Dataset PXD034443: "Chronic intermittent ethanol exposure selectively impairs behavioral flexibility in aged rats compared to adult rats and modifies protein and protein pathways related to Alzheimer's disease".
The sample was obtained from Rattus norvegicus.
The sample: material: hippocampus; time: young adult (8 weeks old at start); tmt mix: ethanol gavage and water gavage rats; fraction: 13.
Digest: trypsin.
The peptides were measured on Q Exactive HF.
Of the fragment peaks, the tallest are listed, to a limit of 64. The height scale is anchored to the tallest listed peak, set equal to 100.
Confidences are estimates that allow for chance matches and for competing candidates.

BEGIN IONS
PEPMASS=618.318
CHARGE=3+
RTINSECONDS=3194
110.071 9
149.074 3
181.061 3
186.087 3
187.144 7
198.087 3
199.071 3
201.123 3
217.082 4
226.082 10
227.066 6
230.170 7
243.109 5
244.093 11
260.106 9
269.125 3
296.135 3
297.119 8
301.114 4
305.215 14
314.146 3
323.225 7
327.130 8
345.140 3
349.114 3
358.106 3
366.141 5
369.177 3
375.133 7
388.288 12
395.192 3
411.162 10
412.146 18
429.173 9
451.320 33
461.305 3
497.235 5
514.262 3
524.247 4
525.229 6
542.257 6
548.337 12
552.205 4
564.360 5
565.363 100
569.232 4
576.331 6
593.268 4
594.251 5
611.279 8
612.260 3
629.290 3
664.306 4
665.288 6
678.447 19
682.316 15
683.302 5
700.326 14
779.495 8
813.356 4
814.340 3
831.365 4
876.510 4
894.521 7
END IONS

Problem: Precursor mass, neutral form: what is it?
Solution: Neutral mass = 3 × (m/z − 1.00728) = 1851.932 Da.

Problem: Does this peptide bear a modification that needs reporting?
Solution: Yes, the peptide carries a TMTpro tag on K14.

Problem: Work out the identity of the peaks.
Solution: 451.320 = y1 +K(+304.21) | 565.363 = y2 +N | 678.447 = y3 +I | 779.495 = y4 +T | 894.521 = y5 +D | 243.109 = b2 +QN | 314.146 = b3 +A | 429.173 = b4 +D | 542.257 = b5 +I | 629.290 = b6 +S | 700.326 = b7 +A | 831.365 = b8 +M | 548.337 = y2-NH3 | 876.510 = y5-H2O | 226.082 = b2-NH3 | 296.135 = b3-H2O | 297.119 = b3-NH3 | 411.162 = b4-H2O | 412.146 = b4-NH3 | 524.247 = b5-H2O | 525.229 = b5-NH3 | 611.279 = b6-H2O | 612.260 = b6-NH3 | 682.316 = b7-H2O | 683.302 = b7-NH3 | 813.356 = b8-H2O | 814.340 = b8-NH3 | 514.262 = a5 | 186.087 = NA internal | 199.071 = DT-H2O internal | 201.123 = IS internal | 217.082 = DT internal | 244.093 = QD internal | 260.106 = MQ internal | 301.114 = NAD internal | 327.130 = QDT-H2O internal | 345.140 = QDT internal | 375.133 = MQD internal | 305.215 = whole tag

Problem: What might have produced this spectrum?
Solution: QNADISAMQDTINK(+304.21)
Estimated confidence: very high, 99%

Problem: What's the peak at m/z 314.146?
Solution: It is b3 at m/z 314.146: the first 3 residues (QNA), charge 1+.